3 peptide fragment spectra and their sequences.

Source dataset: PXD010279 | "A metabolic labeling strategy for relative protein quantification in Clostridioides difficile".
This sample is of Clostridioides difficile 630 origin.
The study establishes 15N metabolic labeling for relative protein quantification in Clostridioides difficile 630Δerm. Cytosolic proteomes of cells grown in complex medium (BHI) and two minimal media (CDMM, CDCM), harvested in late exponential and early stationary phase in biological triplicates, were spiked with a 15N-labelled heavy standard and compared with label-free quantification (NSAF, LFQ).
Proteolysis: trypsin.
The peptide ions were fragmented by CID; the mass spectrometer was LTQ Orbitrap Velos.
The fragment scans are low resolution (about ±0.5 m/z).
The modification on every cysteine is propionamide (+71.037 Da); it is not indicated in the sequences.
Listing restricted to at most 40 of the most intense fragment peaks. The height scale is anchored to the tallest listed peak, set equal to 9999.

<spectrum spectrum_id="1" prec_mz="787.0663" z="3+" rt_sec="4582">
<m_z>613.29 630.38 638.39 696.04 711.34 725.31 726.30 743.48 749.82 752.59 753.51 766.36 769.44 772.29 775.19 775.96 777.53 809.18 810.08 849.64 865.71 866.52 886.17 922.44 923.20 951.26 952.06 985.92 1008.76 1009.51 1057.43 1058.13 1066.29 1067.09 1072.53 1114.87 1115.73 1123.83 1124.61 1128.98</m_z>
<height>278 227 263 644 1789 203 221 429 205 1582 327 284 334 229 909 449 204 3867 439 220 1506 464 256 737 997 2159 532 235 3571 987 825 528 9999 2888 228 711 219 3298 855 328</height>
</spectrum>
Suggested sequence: LDDN[Deamidated]GNIILDSINISKEDLEK
Certainty: 85%
Close rivals: LDDNGN[Deamidated]IILDSINISKEDLEK (confidence 10%)
Error: -1.3 ppm
Ion assignments (best match):
* 613.29 = b6-NH3
* 630.38 = b6
* 638.39 = y11++
* 696.04 = y12++
* 711.34 = y19+++
* 725.31 = b7-H2O
* 726.30 = b7-NH3
* 752.59 = y13++
* 809.18 = y14++
* 865.71 = y15++
* 951.26 = y17++
* 1008.76 = y18++
* 1066.29 = y19++
* 1123.83 = y20++

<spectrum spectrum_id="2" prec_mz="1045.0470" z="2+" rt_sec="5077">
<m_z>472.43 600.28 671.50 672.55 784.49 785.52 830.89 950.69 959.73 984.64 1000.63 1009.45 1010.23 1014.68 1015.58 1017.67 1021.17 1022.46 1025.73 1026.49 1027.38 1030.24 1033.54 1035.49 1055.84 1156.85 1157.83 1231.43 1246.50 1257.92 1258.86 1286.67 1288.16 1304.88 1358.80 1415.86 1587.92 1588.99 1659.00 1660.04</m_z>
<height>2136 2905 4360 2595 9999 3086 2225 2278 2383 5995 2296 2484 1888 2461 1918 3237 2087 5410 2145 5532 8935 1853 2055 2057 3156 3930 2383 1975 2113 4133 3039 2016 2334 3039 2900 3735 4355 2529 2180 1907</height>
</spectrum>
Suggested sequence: TNDVAGDGTTTATVLAQAIIR with an M+1 precursor
Certainty: 90%
Ion assignments:
* 472.43 = y4
* 600.28 = y5
* 671.50 = y6
* 784.49 = y7
* 785.52 = y7 isotope
* 984.64 = y9
* 1033.54 = b11
* 1035.49 = precursor-H2O++
* 1055.84 = y10
* 1156.85 = y11
* 1157.83 = y11 isotope
* 1257.92 = y12
* 1258.86 = y12 isotope
* 1286.67 = b14-H2O
* 1304.88 = b14
* 1358.80 = y13
* 1415.86 = y14
* 1587.92 = y16
* 1588.99 = y16 isotope
* 1659.00 = y17
* 1660.04 = y17 isotope

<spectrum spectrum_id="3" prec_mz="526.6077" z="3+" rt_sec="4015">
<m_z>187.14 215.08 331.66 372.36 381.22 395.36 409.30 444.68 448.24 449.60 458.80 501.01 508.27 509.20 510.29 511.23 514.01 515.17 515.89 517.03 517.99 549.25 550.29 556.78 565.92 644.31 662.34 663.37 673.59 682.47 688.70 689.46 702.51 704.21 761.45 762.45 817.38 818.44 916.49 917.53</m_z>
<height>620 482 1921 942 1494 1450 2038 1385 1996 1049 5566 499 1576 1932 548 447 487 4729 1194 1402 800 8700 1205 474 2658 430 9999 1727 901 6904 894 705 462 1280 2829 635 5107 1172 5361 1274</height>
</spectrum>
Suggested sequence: TLDKDMLVITN[Deamidated]GEK
Certainty: 85%
Error: -0.4 ppm
Ion assignments:
* 187.14 = a2
* 215.08 = b2
* 331.66 = y6++
* 372.36 = y7-H2O++
* 381.22 = y7++
* 409.30 = b7++
* 448.24 = y4
* 458.80 = b8++
* 515.17 = b9++
* 549.25 = y5
* 550.29 = y5 isotope
* 556.78 = b10-H2O++
* 565.92 = b10++
* 644.31 = y6-H2O
* 662.34 = y6
* 663.37 = y6 isotope
* 682.47 = y12++
* 704.21 = b6
* 761.45 = y7
* 762.45 = y7 isotope
* 817.38 = b7
* 818.44 = b7 isotope
* 916.49 = b8
* 917.53 = b8 isotope